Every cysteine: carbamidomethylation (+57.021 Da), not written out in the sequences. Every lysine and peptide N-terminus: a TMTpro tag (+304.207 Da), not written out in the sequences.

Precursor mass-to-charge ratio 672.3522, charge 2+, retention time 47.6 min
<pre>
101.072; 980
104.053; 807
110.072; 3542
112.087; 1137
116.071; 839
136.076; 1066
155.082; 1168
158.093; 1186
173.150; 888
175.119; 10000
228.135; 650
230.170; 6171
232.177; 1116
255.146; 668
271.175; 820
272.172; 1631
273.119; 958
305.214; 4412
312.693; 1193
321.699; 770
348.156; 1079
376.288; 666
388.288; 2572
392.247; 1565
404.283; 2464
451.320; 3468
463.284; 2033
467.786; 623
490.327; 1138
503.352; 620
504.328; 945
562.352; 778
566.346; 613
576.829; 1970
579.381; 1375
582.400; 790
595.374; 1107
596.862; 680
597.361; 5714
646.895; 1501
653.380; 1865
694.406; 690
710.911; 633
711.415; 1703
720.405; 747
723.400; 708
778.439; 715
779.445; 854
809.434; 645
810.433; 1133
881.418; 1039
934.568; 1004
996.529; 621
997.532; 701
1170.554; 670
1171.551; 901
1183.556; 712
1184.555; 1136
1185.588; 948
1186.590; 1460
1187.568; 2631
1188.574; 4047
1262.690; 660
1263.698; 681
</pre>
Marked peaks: y1 +R at 175.119 | y7 at 881.418 | b1 +S at 392.247 | b2 +A at 463.284 | b4 +PY at 723.400 | b5 +S at 810.433 | y1-NH3 at 158.093 | y2-NH3 at 273.119 | internal PYS at 348.156 | M immonium at 104.053 | R-NH3 immonium at 112.087 | Y immonium at 136.076 | cleaved tag at 305.214
Sequences that fit:
1) SAPYSMIDR (99%)
Modifications: only the fixed ones
Molecular formula: C52[13C]7H95N13[15N]2O18S
Calculated mass: 1342.6876 Da
Mass error: +1.7 ppm
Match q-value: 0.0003
Stretches of unproven order: P3-Y4, M6-D8

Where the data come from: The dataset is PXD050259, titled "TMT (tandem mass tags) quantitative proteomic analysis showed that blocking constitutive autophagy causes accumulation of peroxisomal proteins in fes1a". The sample was taken from Arabidopsis thaliana. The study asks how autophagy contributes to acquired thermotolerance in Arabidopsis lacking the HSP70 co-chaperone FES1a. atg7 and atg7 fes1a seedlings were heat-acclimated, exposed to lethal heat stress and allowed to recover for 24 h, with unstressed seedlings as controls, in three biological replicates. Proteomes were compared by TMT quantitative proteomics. The sample: material: seedlings; medium: MS solid medium. The digesting enzyme was trypsin. Instrument used: Q Exactive HF. Fragmentation used: HCD.